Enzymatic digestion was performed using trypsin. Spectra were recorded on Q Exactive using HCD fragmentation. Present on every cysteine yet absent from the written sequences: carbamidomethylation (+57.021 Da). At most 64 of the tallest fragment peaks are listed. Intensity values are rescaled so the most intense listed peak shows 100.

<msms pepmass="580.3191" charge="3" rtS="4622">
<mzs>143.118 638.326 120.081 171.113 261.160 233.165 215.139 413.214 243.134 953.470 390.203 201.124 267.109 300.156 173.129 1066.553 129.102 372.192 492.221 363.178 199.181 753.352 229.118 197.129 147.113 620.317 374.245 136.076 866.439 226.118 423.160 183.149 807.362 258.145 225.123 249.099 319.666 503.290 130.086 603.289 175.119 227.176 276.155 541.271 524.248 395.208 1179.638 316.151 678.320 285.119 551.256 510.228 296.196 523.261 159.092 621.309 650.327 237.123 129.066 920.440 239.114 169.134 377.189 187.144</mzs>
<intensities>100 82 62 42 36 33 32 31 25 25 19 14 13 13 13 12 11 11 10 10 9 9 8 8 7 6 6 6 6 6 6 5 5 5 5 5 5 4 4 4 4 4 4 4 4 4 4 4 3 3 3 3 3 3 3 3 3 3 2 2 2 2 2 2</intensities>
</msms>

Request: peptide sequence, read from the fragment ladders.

The precursor is at m/z 580.3191, its charge is 3+, and its neutral mass is 1737.935 Da.

Starting from water plus a proton (19.018), the y series reads from the C-terminus:
y1 147.113: +128.095 = K
y2 276.155: +129.042 = E
y3 413.214: +137.059 = H
y4 541.271: +128.057 = Q
y5 638.326: +97.055 = P
y6 753.352: +115.026 = D
y7 866.439: +113.087 = L/I
y8 953.470: +87.031 = S
y9 1066.553: +113.083 = L/I
y10 1179.638: +113.085 = L/I
The gap from the last y ion to the whole peptide (MH+) is 559.30, which corresponds to residues left unassigned

b series read N-terminus first; origin at a proton (1.007):
b2 171.113: +170.106 = a mass that would fit A + V, or G + L/I
b3 300.156: +129.043 = E

Given the precursor mass, the b ion at 300.156 and the y ion at 1179.638 break bonds that are 260.16 apart: a mass that would fit F + L/I

These singly charged ions give only part of the sequence: (170.106 Da)E(260.16 Da)LLSLDPQHEK. Each L may be isoleucine.

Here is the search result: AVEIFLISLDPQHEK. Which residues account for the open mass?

170.106: AV, 170.106 by calculation
260.16: IF, 260.152 by calculation
Whole peptide: calculated 1737.930 Da, measured 1737.935.

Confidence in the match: 0.99
Identified fragments: a2 143.118, y5 638.326, Imm-F 120.081, b2 171.113, int IF 261.160, int IF-CO 233.165, int EI-CO 215.139, y3 413.214, int EI 243.134, y8 953.470, int EIF 390.203, int IS 201.124, int HE 267.109, b3 300.156, int IS-CO 173.129, y9 1066.553, y1-H2O 129.102, int EIF-H2O 372.192, int PQHE 492.221, int PQH 363.178, int LI-CO 199.181, y6 753.352, int VE 229.118, y1 147.113, y5-H2O 620.317, int IFL 374.245, y7 866.439, int PQ 226.118, y2-H2O 258.145, int EI-H2O 225.123, int HE-H2O 249.099, y5 2+ 319.666, int EIFL 503.290, y1-NH3 130.086, int LI 227.176, y2 276.155, y4 541.271, y4-NH3 524.248, y3-H2O 395.208, y10 1179.638, int SLD 316.151, y4-H2O 523.261, int HE-CO 239.114